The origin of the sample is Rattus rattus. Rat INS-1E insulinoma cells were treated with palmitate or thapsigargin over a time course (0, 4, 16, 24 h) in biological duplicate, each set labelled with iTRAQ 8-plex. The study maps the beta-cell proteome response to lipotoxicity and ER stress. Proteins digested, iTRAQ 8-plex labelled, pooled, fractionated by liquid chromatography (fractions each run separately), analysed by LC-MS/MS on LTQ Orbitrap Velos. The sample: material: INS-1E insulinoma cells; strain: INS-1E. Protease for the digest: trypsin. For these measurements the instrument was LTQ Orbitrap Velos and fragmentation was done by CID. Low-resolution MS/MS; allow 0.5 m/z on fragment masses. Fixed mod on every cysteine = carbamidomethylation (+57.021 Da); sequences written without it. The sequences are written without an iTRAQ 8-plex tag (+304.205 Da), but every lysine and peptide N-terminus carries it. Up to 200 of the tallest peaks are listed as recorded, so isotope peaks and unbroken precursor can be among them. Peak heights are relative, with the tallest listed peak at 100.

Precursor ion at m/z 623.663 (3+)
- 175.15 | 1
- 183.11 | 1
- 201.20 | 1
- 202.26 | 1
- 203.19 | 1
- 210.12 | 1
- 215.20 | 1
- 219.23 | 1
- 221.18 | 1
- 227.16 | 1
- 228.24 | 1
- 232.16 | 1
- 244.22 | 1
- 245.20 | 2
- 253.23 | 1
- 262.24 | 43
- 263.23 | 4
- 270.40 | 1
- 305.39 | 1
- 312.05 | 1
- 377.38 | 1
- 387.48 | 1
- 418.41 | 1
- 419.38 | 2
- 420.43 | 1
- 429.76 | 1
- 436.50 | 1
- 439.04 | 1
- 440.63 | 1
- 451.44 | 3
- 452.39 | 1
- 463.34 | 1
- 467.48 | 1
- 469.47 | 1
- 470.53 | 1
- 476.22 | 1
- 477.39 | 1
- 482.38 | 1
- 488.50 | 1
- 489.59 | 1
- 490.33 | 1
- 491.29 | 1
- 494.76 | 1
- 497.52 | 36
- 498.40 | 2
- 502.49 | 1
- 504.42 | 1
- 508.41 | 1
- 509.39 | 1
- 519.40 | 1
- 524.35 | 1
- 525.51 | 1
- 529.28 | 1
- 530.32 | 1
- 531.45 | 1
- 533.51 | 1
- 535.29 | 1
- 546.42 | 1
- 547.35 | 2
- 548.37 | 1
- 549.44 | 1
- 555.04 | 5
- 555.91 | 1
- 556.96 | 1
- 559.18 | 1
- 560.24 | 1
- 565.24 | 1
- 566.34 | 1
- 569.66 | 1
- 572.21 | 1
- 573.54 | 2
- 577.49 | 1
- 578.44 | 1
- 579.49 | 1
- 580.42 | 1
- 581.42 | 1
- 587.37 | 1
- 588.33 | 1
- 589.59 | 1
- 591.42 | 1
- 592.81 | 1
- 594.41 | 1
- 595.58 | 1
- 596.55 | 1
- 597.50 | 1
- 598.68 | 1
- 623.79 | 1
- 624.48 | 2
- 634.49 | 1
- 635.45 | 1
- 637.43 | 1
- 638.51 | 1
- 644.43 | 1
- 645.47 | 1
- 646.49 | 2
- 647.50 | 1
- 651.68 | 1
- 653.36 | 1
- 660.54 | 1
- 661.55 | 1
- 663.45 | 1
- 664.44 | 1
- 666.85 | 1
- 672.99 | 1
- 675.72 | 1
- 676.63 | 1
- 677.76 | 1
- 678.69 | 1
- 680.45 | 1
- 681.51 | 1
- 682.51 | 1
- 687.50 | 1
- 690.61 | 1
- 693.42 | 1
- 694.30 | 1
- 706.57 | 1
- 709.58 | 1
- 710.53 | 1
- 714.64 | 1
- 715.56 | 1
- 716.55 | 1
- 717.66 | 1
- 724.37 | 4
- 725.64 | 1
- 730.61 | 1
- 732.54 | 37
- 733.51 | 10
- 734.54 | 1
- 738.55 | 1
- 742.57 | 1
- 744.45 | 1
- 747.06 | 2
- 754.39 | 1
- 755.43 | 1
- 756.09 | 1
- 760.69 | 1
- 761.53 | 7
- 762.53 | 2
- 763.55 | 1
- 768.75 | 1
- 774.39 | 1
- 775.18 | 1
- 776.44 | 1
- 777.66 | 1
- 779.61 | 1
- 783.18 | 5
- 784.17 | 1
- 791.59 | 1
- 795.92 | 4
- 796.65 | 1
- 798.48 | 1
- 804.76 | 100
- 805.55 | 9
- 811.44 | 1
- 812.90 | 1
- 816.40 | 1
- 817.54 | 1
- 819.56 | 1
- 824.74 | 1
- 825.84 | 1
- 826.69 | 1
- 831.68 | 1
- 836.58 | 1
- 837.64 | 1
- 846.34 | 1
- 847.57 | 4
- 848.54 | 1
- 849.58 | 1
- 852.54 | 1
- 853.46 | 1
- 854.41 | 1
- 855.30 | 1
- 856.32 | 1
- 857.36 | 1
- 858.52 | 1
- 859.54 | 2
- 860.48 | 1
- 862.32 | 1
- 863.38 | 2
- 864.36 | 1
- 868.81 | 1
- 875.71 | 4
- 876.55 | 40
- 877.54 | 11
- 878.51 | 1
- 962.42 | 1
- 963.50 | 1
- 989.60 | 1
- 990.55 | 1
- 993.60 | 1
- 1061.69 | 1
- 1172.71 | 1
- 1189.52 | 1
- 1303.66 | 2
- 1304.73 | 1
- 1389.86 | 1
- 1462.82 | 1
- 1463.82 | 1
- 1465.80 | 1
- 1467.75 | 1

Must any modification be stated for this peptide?
Modifications to report: none.

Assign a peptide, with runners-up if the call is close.
NQVDDIRSFLDSR - secure

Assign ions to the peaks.
245.20 y2-NH3; 262.24 y2; 497.52 y8^2+; 547.35 b2; 548.37 b2 isotope; 555.04 y9^2+; 724.37 y6; 761.53 b4; 762.53 b4 isotope; 804.76 b11^2+; 876.55 b5; 877.54 b5 isotope

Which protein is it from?
Auxilin (Dnajc6, A0A8I6AMT9, Rattus norvegicus), residues 144 to 156.

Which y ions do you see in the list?
y2, y6, y8 and y9.

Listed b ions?
b2, b4, b5 and b11.